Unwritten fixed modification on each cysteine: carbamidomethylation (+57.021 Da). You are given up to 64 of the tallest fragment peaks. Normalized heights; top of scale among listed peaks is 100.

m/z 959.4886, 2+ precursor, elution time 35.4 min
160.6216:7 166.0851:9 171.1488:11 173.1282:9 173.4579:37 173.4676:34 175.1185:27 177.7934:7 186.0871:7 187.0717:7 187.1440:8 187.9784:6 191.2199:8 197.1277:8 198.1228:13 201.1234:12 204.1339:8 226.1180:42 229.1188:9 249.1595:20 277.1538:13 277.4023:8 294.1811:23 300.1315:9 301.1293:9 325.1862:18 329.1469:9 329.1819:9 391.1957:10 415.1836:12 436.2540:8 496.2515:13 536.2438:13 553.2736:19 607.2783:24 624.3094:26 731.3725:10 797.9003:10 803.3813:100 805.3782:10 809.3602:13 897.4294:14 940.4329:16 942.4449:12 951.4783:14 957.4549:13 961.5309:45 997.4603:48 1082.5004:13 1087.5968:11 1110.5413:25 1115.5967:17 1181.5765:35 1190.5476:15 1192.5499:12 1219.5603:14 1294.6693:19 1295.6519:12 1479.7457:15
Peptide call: LNPNGGAIALGHPVGASGCR
Conf.: 0.99
Not ruled out: n/a
Modifications: only the fixed ones
Formula: C80H132N28O25S
Precursor error: -0.7 ppm
Share of listed intensity explained: 46%
Ion assignments:
| m/z | ion |
|---|---|
| 803.3813 | y8+ |
| 997.4603 | y10+ |
| 1181.5765 | y12+ |
| 175.1185 | y1+ |
| 624.3094 | b7+ |
| 1110.5413 | y11+ |
| 607.2783 | b7-NH3+ |
| 553.2736 | b6+ |
| 1294.6693 | y13+ |
| 325.1862 | b3+ |
| 1115.5967 | b12+ |
| 940.4329 | y9+ |
| 1479.7457 | y16+ |
| 536.2438 | b6-NH3+ |
| 496.2515 | b5+ |
| 1087.5968 | a12+ |
| 731.3725 | y16-H2O++ |
| 300.1315 | int NGGA |
| 197.1277 | int PV |
| 186.0871 | int GGA |

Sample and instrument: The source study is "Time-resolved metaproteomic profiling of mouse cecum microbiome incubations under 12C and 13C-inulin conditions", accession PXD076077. Protein cleavage by trypsin. These are HCD spectra acquired on Orbitrap Fusion.